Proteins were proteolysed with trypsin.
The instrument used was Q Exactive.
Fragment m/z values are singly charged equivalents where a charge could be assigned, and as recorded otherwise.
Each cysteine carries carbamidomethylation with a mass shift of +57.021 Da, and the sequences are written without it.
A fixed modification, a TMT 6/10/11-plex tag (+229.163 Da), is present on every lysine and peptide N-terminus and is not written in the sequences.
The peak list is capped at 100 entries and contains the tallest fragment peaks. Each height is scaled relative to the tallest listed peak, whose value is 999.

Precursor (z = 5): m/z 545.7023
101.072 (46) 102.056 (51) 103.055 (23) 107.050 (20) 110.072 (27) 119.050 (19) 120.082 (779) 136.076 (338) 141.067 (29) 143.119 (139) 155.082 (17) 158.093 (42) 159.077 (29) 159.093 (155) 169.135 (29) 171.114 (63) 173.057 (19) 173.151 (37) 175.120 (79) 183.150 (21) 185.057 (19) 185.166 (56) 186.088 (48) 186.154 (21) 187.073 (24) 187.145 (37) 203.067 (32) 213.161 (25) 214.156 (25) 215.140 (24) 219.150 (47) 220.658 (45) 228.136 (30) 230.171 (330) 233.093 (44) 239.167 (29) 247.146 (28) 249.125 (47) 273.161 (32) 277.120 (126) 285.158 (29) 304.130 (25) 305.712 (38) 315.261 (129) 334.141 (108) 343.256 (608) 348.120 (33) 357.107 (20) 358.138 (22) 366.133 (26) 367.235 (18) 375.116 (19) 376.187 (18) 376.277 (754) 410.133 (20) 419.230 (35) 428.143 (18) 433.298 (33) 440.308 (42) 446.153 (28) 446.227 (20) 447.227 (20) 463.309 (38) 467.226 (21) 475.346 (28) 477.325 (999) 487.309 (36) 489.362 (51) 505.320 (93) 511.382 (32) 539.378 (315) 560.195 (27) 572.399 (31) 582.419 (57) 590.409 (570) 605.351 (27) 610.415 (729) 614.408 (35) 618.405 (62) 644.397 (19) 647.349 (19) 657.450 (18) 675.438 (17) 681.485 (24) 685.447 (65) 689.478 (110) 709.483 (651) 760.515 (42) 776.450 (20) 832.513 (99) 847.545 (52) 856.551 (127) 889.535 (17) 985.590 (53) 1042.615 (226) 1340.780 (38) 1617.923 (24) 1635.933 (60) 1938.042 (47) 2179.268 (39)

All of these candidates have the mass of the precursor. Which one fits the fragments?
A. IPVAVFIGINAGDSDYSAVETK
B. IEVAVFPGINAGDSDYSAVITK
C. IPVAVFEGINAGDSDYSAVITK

Option: C; peptide: IPVAVFEGINAGDSDYSAVITK. Matched b and y ions: 9 for A, 11 for B and 16 for C.

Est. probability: 99%
Peak identities: 102.06 -> immonium E; 120.08 -> immonium F; 136.08 -> immonium Y; 141.07 -> SA-H2O internal; 143.12 -> VA-CO internal; 158.09 -> NA-CO internal; 159.08 -> SA internal; 171.11 -> VA internal; 173.06 -> GD internal; 185.06 -> DS-H2O internal; 185.17 -> VI-CO internal; 186.09 -> NA internal; 187.07 -> EG internal; 187.15 -> IT-CO internal; 203.07 -> DS internal; 213.16 -> VI internal; 215.14 -> IT internal; 219.15 -> VF-CO internal; 228.14 -> IN internal; 230.17 -> whole tag; 239.17 -> y2++; 247.15 -> VF internal; 249.13 -> FE-CO internal; 277.12 -> FE internal; 285.16 -> GIN internal; 315.26 -> a1; 334.14 -> FEG internal; 343.26 -> b1; 348.12 -> SDY-H2O internal; 358.14 -> NAGD internal; 366.13 -> SDY internal; 367.24 -> PVAV internal; 375.12 -> GDSD internal; 376.19 -> VFE internal; 376.28 -> y1; 440.31 -> b2; 447.23 -> AVFE internal; 477.33 -> y2; 511.38 -> a3; 539.38 -> b3; 572.40 -> y3-H2O; 582.42 -> a4; 590.41 -> y3; 610.42 -> b4; 681.49 -> a5; 689.48 -> y4; 709.48 -> b5; 760.52 -> y5; 847.55 -> y6; 856.55 -> b6; 985.59 -> b7; 1042.62 -> b8; 1340.78 -> b11